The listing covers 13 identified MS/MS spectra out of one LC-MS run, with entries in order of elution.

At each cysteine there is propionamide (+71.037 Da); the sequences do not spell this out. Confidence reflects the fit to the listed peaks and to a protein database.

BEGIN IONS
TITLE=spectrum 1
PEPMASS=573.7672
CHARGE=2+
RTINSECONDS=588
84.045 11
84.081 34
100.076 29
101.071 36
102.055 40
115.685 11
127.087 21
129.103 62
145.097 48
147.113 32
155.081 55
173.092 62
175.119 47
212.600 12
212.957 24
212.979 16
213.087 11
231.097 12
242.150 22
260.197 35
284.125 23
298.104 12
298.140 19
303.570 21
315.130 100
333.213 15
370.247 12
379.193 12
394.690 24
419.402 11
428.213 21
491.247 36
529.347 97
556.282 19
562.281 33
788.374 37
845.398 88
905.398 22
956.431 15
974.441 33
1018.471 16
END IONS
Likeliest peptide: ATEGPEAGGTEK 99%
Explained intensity: 58%
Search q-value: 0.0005
Observed mass: 1145.520 Da
Peaks accounted for: 147.113 y(1) +K | 491.247 y(5) | 562.281 y(6) +A | 788.374 y(8) +PE | 394.690 y(8)++ | 845.398 y(9) +G | 974.441 y(10) +E | 173.092 b(2) +AT | 129.103 y(1)-H2O | 956.431 y(10)-H2O | 155.081 b(2)-H2O | 284.125 b(3)-H2O | 145.097 a(2) | 298.140 int PEA | 315.130 int EAGG | 84.045 Imm-E-H2O | 84.081 Imm-K-NH3 | 102.055 Imm-E

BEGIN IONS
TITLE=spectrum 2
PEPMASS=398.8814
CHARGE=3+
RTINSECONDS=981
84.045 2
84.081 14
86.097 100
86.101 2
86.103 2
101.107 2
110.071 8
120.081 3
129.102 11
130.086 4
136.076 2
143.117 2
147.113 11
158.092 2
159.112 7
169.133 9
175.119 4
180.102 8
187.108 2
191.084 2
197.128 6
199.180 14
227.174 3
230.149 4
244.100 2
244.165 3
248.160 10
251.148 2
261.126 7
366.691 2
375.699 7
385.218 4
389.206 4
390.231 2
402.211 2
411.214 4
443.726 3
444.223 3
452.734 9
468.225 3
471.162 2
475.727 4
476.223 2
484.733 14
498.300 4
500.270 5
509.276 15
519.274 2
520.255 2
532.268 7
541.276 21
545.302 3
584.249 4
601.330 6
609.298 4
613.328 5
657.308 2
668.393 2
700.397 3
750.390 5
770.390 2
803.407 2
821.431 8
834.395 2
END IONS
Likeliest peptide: ILM[+15.9949]AHDIHTK 99%
Explained intensity: 74%
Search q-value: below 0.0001
Observed mass: 1193.622 Da
Peaks accounted for: 147.113 y(1) +K | 248.160 y(2) +T | 385.218 y(3) +H | 498.300 y(4) +I | 613.328 y(5) +D | 750.390 y(6) +H | 375.699 y(6)++ | 821.431 y(7) +A | 411.214 y(7)++ | 484.733 y(8)++ +M[+15.9949] | 541.276 y(9)++ +L | 227.174 b(2) +IL | 129.102 y(1)-H2O | 130.086 y(1)-NH3 | 230.149 y(2)-H2O | 366.691 y(6)-H2O++ | 803.407 y(7)-H2O | 402.211 y(7)-H2O++ | 452.734 y(8)-CH4SO++ | 475.727 y(8)-H2O++ | 476.223 y(8)-NH3++ | 509.276 y(9)-CH4SO++ | 532.268 y(9)-H2O++ | 199.180 a(2) | 251.148 int IH | 261.126 int LM[+15.9949] | 471.162 int M[+15.9949]AHD | 84.081 Imm-K-NH3 | 86.097 Imm-L/I | 101.107 Imm-K | 110.071 Imm-H

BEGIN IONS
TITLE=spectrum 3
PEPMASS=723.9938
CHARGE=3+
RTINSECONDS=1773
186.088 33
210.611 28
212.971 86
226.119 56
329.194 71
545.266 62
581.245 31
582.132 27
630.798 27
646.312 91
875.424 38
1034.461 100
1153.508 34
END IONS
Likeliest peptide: GQSQSQSNSLDYTQTSEPGR 90%
Explained intensity: 48%
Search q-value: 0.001
Observed mass: 2168.960 Da
Peaks accounted for: 329.194 y(3) +PGR | 545.266 y(5) +SE | 646.312 y(6) +T | 875.424 y(8) +TQ | 1153.508 y(10) +DY | 186.088 b(2) +GQ

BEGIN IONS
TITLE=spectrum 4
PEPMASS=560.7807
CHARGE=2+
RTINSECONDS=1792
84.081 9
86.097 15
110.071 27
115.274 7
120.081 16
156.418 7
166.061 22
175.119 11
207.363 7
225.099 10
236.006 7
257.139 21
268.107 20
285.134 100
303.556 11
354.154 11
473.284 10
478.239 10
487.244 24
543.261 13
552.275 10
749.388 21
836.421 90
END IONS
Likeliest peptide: FHSFEGQLR 99%
Explained intensity: 78%
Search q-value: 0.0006
Observed mass: 1119.547 Da
Peaks accounted for: 175.119 y(1) +R | 473.284 y(4) +GQL | 749.388 y(6) +FE | 836.421 y(7) +S | 487.244 y(8)++ +H | 285.134 b(2) +FH | 478.239 y(8)-H2O++ | 354.154 b(3)-H2O | 257.139 a(2) | 552.275 precursor-NH3++ | 225.099 int HS | 86.097 Imm-L/I | 110.071 Imm-H | 120.081 Imm-F

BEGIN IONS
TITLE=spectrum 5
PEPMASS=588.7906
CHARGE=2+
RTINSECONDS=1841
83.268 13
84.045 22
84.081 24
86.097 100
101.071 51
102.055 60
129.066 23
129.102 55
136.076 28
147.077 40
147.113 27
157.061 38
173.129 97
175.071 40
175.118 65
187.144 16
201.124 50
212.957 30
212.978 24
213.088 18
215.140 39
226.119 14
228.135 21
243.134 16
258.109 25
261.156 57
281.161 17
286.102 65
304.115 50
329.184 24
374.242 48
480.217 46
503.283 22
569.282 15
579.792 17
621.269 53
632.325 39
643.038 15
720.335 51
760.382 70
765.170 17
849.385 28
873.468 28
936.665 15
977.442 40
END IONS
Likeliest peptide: SSELQEELNK 99%
Explained intensity: 51%
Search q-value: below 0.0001
Observed mass: 1175.567 Da
Peaks accounted for: 147.113 y(1) +K | 261.156 y(2) +N | 374.242 y(3) +L | 503.283 y(4) +E | 632.325 y(5) +E | 760.382 y(6) +Q | 873.468 y(7) +L | 175.071 b(2) +SS | 304.115 b(3) +E | 129.102 y(1)-H2O | 157.061 b(2)-H2O | 286.102 b(3)-H2O | 147.077 a(2) | 84.045 Imm-E-H2O | 84.081 Imm-K-NH3 | 86.097 Imm-L/I | 101.071 Imm-Q | 102.055 Imm-E
Likely also present: TVQEVAEMDR, 2+, precursor 589.28. Ions: 175.118 y(1) | 201.124 b(2) | 329.184 b(3) | 621.269 y(5) | 720.335 y(6) | 977.442 y(8)

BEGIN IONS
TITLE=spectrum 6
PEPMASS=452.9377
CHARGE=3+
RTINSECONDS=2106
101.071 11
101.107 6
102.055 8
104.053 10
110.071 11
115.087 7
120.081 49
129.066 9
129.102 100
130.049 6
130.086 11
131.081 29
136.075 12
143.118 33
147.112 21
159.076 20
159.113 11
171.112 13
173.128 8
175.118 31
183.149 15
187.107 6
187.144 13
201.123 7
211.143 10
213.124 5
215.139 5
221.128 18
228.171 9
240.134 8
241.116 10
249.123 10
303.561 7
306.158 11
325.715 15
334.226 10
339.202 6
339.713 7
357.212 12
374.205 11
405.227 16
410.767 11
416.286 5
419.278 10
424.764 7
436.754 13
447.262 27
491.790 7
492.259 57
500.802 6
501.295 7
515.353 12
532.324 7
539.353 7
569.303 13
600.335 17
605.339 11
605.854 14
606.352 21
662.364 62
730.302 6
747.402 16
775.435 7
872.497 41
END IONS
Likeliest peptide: KEVKPLGLSVMR 99%
Explained intensity: 38%
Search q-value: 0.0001
Observed mass: 1355.791 Da
Peaks accounted for: 175.118 y(1) +R | 306.158 y(2) +M | 405.227 y(3) +V | 492.259 y(4) +S | 605.339 y(5) +L | 662.364 y(6) +G | 872.497 y(8) +PL | 436.754 y(8)++ | 500.802 y(9)++ +K | 357.212 b(3) +KEV | 605.854 y(11)-H2O++ | 240.134 b(2)-H2O | 241.116 b(2)-NH3 | 339.202 b(3)-H2O | 339.713 b(6)-NH3++ | 424.764 b(8)-NH3++ | 101.107 a(1) | 447.262 precursor-NH3+++ | 102.055 Imm-E | 104.053 Imm-M | 606.352 y(11)-H2O++ isotope

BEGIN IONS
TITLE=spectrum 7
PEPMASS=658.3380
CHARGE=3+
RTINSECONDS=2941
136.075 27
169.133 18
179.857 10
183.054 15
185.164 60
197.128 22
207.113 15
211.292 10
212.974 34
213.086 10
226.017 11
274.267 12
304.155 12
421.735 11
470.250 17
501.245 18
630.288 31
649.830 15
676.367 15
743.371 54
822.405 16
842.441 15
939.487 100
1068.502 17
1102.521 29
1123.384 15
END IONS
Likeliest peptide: LKAYEAQTEPVLEYYR 90%
Explained intensity: 52%
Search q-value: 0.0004
Observed mass: 1971.992 Da
Peaks accounted for: 501.245 y(3) +YYR | 630.288 y(4) +E | 743.371 y(5) +L | 842.441 y(6) +V | 939.487 y(7) +P | 470.250 y(7)++ | 676.367 b(6) | 169.133 int PV-CO | 197.128 int PV | 136.075 Imm-Y

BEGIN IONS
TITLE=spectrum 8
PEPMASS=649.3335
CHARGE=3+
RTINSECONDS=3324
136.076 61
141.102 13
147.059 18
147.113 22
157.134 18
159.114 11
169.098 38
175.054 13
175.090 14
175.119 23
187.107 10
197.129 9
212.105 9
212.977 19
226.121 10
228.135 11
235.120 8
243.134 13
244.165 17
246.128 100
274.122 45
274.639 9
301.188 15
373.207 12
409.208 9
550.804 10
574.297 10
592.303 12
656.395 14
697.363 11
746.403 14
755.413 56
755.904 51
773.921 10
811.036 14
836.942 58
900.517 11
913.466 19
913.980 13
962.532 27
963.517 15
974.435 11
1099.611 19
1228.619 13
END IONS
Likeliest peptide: CVYPAIEHGTIVSGFGPK 99%
Explained intensity: 63%
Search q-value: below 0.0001
Observed mass: 1944.979 Da
Peaks accounted for: 147.113 y(1) +K | 244.165 y(2) +P | 301.188 y(3) +G | 592.303 y(6) +SGF | 962.532 y(10) | 1099.611 y(11) +H | 1228.619 y(12) +E | 755.413 y(15)++ +PAI | 836.942 y(16)++ +Y | 274.122 b(2) +CV | 574.297 y(6)-H2O | 746.403 y(15)-H2O++ | 147.059 a(1) | 246.128 a(2) | 141.102 int PA-CO | 159.114 int VS-CO | 169.098 int PA | 187.107 int VS | 243.134 int IE | 136.076 Imm-Y

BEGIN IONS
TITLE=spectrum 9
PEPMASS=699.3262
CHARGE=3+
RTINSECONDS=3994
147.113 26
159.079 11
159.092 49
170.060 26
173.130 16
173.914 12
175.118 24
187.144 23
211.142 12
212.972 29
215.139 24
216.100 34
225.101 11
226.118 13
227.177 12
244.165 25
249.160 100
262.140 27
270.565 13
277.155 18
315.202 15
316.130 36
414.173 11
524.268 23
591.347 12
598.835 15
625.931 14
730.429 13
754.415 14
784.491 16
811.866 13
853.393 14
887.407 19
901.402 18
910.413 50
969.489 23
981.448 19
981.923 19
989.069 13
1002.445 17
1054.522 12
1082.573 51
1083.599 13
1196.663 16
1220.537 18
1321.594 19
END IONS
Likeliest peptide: IYPTYHTAFDTFDYVDK 99%
Explained intensity: 33%
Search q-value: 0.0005
Observed mass: 2094.957 Da
Peaks accounted for: 147.113 y(1) +K | 262.140 y(2) +D | 524.268 y(4) +YV | 887.407 y(7) +TFD | 1002.445 y(8) +D | 1220.537 y(10) +AF | 1321.594 y(11) +T | 910.413 y(15)++ | 277.155 b(2) +IY | 901.402 y(15)-H2O++ | 249.160 a(2)

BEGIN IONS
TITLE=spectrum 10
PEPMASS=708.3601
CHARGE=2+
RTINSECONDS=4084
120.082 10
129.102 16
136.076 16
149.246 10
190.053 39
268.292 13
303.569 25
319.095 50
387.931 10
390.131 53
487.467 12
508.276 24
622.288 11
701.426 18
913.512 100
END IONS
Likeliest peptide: [+42.0106]-M[+15.9949]EALPDAAVLATR 90%
Explained intensity: 64%
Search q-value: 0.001
Observed mass: 1414.706 Da
Peaks accounted for: 701.426 y(7) | 913.512 y(9) +PD | 190.053 b(1) +[+42.0106]-M[+15.9949] | 319.095 b(2) +E | 390.131 b(3) +A

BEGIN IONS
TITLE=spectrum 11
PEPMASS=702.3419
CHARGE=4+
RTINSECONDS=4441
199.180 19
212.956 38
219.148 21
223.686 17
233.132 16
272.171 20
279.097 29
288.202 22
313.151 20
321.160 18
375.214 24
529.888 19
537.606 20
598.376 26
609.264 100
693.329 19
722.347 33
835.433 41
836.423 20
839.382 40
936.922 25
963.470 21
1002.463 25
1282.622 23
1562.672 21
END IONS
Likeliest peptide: YDFVFEYPRPVM[+15.9949]PNTVLIGGSSCK 90%
Explained intensity: 36%
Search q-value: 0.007
Observed mass: 2805.338 Da
Peaks accounted for: 321.160 y(2) +CK | 609.264 y(6) | 722.347 y(7) +I | 835.433 y(8) +L | 279.097 b(2) +YD | 313.151 int PNT

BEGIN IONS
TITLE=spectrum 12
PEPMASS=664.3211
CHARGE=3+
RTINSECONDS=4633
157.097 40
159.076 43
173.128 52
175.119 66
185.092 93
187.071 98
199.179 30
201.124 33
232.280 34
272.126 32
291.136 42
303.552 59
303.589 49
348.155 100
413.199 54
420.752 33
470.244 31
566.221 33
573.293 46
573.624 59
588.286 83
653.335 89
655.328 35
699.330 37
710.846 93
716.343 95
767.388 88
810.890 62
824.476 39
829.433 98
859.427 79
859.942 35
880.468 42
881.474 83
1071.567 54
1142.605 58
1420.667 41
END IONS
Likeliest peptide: ADSPSIDYAELLQHFER 99%
Explained intensity: 67%
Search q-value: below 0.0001
Observed mass: 1989.941 Da
Peaks accounted for: 175.119 y(1) +R | 588.286 y(4) +HFE | 716.343 y(5) +Q | 829.433 y(6) +L | 1071.567 y(8) +EL | 1142.605 y(9) +A | 653.335 y(10)++ +Y | 1420.667 y(11) +D | 710.846 y(11)++ | 767.388 y(12)++ +I | 810.890 y(13)++ +S | 859.427 y(14)++ +P | 573.293 y(14)+++ | 187.071 b(2) +AD | 699.330 y(5)-NH3 | 159.076 a(2) | 157.097 int SP-CO | 173.128 int SI-CO | 185.092 int SP | 201.124 int SI | 272.126 int SPS | 573.624 y(14)+++ isotope

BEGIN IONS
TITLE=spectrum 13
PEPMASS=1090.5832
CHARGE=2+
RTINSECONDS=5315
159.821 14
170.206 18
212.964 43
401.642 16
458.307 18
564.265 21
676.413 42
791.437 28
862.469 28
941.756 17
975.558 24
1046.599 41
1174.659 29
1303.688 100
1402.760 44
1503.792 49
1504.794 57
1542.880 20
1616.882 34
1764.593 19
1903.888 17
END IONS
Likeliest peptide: GYTELLTVEQALADFAGLLR 99%
Explained intensity: 76%
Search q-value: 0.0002
Observed mass: 2179.152 Da
Peaks accounted for: 458.307 y(4) | 676.413 y(6) +FA | 791.437 y(7) +D | 862.469 y(8) +A | 975.558 y(9) +L | 1046.599 y(10) +A | 1174.659 y(11) +Q | 1303.688 y(12) +E | 1402.760 y(13) +V | 1503.792 y(14) +T | 1616.882 y(15) +L | 564.265 b(5) | 1504.794 y(14) isotope

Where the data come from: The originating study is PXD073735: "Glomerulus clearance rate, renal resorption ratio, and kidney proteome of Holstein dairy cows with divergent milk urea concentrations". The sample originates from Bos taurus. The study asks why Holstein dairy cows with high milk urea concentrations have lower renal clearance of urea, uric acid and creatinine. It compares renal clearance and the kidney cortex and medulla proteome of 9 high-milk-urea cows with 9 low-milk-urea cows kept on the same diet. Recorded for this sample: strain: German Holstein; material: kidney cortex and medulla; medium: total mixed ration, 15% crude protein. The digesting enzyme was trypsin. Note that the instrument was Q Exactive HF.